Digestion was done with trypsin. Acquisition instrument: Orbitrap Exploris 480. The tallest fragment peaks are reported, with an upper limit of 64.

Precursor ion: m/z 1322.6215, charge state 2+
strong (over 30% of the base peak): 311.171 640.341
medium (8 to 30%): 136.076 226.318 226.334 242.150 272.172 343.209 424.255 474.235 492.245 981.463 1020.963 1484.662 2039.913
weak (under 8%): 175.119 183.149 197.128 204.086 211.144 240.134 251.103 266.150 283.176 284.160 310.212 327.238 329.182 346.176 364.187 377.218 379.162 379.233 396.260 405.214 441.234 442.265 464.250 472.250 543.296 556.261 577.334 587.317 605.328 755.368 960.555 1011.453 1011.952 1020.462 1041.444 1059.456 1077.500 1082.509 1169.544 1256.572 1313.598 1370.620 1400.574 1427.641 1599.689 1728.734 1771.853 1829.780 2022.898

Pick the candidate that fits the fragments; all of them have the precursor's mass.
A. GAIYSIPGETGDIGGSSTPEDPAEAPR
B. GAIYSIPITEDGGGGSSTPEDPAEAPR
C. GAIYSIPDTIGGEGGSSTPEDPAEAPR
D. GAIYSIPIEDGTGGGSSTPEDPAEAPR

Best fit: B

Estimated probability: 0.99
Annotated peaks: 136.076 immonium Y, 175.119 y1, 183.149 internal IP-CO, 211.144 internal IP, 242.150 b3, 251.103 internal YS, 272.172 y2, 343.209 y3, 346.176 internal IYS-H2O, 364.187 internal IYS, 377.218 a4, 405.214 b4, 441.234 internal PITE, 464.250 a5, 472.250 y4, 474.235 b5-H2O, 492.245 b5, 556.261 internal PITED, 577.334 a6, 587.317 b6-H2O, 605.328 b6, 640.341 y6, 755.368 y7, 981.463 y9, 1011.453 y21-H2O 2+, 1011.952 y21-NH3 2+, 1020.462 y21 2+, 1082.509 y10, 1169.544 y11, 1256.572 y12, 1313.598 y13, 1370.620 y14, 1427.641 y15, 1484.662 y16, 1599.689 y17, 1728.734 y18, 1829.780 y19, 2022.898 y21-NH3, 2039.913 y21